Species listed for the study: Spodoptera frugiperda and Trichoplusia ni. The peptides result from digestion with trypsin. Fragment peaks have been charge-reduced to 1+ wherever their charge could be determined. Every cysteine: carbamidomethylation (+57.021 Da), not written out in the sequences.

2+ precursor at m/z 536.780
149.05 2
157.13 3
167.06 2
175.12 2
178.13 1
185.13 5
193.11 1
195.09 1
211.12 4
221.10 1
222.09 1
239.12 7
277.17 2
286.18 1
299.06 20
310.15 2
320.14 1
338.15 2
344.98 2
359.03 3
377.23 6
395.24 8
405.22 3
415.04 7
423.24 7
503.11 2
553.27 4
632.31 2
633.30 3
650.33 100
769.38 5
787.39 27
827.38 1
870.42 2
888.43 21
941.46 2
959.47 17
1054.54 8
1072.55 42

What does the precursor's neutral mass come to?
The expression (m/z − 1.00728) × 2 evaluates to 1071.545 Da.

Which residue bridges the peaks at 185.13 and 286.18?
The spacing of 101.05 matches threonine (T), whose residue mass is 101.05.

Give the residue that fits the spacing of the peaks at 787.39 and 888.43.
Measured gap 101.04 versus residue mass 101.05: a match to threonine (T).

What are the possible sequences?
IATHPSYQR - high

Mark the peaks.
y5 (650.33); parent (1072.55); y6 (787.39); y7 (888.43); y8 (959.47); a4 (395.24); int TH (239.12); b4 (423.24); b2 (185.13); y6-H2O (769.38); y4 (553.27); int TH-CO (211.12); b4-H2O (405.22); a2 (157.13); y5-NH3 (633.30); y1 (175.12); y8-H2O (941.46); y7-H2O (870.42); int ATH (310.15); y5-H2O (632.31); int TH-H2O (221.10); b3 (286.18)

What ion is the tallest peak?
m/z 650.33 is identified as y5, representing the last 5 residues (PSYQR), charge 1+.